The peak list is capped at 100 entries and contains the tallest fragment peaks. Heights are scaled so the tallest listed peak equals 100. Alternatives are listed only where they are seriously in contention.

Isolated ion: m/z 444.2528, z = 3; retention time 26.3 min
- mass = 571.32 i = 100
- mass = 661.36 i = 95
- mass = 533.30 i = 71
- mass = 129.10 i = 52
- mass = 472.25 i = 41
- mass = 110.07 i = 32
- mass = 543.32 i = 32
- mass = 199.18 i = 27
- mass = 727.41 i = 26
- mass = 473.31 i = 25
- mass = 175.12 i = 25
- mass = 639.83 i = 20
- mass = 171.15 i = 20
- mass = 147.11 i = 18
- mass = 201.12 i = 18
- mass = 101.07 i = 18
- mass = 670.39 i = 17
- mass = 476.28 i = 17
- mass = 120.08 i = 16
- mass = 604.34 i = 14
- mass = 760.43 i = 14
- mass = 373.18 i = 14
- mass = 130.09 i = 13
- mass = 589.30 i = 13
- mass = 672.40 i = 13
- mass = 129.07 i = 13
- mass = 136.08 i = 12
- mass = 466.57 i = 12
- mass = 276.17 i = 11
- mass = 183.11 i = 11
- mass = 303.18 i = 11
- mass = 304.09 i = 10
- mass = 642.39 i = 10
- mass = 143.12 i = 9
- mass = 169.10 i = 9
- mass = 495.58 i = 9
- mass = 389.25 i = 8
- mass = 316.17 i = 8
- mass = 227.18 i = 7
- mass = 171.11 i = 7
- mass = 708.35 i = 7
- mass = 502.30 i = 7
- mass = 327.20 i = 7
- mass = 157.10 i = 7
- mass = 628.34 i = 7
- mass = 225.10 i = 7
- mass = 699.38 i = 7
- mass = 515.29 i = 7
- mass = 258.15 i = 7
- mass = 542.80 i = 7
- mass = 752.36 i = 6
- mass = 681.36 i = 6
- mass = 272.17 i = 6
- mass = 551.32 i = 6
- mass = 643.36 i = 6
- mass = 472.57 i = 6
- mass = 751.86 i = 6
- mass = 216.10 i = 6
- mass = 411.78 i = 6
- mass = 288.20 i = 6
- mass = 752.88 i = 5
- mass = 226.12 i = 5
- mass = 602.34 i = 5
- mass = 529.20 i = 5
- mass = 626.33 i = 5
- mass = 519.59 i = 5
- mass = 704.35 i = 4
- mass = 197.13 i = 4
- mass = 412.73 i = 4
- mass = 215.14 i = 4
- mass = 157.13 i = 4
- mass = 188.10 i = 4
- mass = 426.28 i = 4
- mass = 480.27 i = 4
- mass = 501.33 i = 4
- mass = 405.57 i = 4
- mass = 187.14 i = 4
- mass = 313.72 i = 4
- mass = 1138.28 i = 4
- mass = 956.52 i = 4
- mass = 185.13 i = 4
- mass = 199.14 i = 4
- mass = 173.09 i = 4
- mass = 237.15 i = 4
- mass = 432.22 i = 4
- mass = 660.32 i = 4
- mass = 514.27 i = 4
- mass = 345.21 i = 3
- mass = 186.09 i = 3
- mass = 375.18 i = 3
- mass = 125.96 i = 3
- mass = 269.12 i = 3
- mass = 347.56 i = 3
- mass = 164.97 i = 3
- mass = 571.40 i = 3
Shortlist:
- TRDVVVGAGSTLR, 99%
Chemical formula: C55H99N19O19 | Share of listed intensity explained: 56% | Bonds covered: 10 of 12 | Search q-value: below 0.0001 | Precursor neutral mass: 1329.737 Da | Order not shown by the fragments: T1-D3
Assigned peaks: 175.12: y1; 288.20: y2; 389.25: y3; 476.28: y4; 533.30: y5; 604.34: y6; 661.36: y7; 760.43: y8; 373.18: b3; 472.25: b4; 571.32: b5; 670.39: b6; 727.41: b7; 515.29: y5-H2O; 258.15: y5-H2O++; 643.36: y7-H2O; 543.32: a5; 642.39: a6; 101.07: int GA-CO; 129.07: int GA; 129.10: int VG-CO; 157.10: int VG; 171.15: int VV-CO; 186.09: int GAG; 187.14: int TL-CO; 197.13: int TL-H2O; 199.14: int VV; 215.14: int TL; 216.10: int AGS; 327.20: int VVGA

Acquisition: Sample organism: Maribacter sp. MAR_2009_72. Conditions of this sample: strain: MAR_2009_72 (DSM 29384); material: cells; medium: HaHa_100V with 0.3 g/L casamino acids; treatment: galactose; dose: 2 g/L; time: harvest at OD600 0.25. Proteolytic enzyme: trypsin. Instrument: Q Exactive HF; fragmentation: HCD.